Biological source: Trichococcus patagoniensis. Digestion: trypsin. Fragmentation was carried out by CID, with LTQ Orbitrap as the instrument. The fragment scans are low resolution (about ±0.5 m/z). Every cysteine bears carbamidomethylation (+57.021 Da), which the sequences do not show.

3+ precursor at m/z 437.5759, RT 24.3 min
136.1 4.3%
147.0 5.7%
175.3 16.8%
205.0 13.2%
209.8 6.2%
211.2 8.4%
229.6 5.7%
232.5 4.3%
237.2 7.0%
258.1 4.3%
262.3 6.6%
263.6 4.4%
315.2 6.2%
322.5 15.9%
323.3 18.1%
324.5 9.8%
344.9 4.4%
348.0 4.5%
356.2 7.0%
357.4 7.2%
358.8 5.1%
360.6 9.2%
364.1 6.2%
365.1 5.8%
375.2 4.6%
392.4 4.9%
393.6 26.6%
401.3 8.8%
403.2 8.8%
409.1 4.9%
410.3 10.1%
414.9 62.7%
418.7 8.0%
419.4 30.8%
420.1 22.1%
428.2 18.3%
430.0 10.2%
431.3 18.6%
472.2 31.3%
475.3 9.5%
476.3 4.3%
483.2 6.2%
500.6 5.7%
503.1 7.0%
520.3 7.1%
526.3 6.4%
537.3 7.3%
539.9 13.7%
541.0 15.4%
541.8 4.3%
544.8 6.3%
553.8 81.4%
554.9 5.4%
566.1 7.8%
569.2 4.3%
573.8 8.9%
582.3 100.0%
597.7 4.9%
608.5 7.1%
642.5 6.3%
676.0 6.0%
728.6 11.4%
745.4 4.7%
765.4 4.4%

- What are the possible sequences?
  FGYDGKGQVVLK, 0.99

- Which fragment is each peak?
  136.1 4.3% Y immonium
147.0 5.7% y1
175.3 16.8% unknown
205.0 13.2% b2
209.8 6.2% unknown
211.2 8.4% unknown
229.6 5.7% unknown
232.5 4.3% unknown
237.2 7.0% unknown
258.1 4.3% unknown
262.3 6.6% unknown
263.6 4.4% unknown
315.2 6.2% unknown
322.5 15.9% y6²⁺
323.3 18.1% unknown
324.5 9.8% unknown
344.9 4.4% unknown
348.0 4.5% unknown
356.2 7.0% unknown
357.4 7.2% unknown
358.8 5.1% unknown
360.6 9.2% unknown
364.1 6.2% unknown
365.1 5.8% unknown
375.2 4.6% unknown
392.4 4.9% unknown
393.6 26.6% unknown
401.3 8.8% unknown
403.2 8.8% unknown
409.1 4.9% unknown
410.3 10.1% unknown
414.9 62.7% y8²⁺
418.7 8.0% unknown
419.4 30.8% unknown
420.1 22.1% unknown
428.2 18.3% unknown
430.0 10.2% unknown
431.3 18.6% unknown
472.2 31.3% y9²⁺
475.3 9.5% unknown
476.3 4.3% unknown
483.2 6.2% b4
500.6 5.7% unknown
503.1 7.0% unknown
520.3 7.1% unknown
526.3 6.4% b10²⁺
537.3 7.3% unknown
539.9 13.7% unknown
541.0 15.4% unknown
541.8 4.3% unknown
544.8 6.3% unknown
553.8 81.4% y10²⁺
554.9 5.4% unknown
566.1 7.8% unknown
569.2 4.3% unknown
573.8 8.9% unknown
582.3 100.0% y11²⁺
597.7 4.9% unknown
608.5 7.1% unknown
642.5 6.3% unknown
676.0 6.0% unknown
728.6 11.4% unknown
745.4 4.7% unknown
765.4 4.4% unknown

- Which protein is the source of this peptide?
  N5-carboxyaminoimidazole ribonucleotide synthase (purK, A0A2T5IIL4), residues 154 to 165.

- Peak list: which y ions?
  y1, y6, y8, y9, y10 and y11.

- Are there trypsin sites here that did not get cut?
  Count: 1. Location: after K6.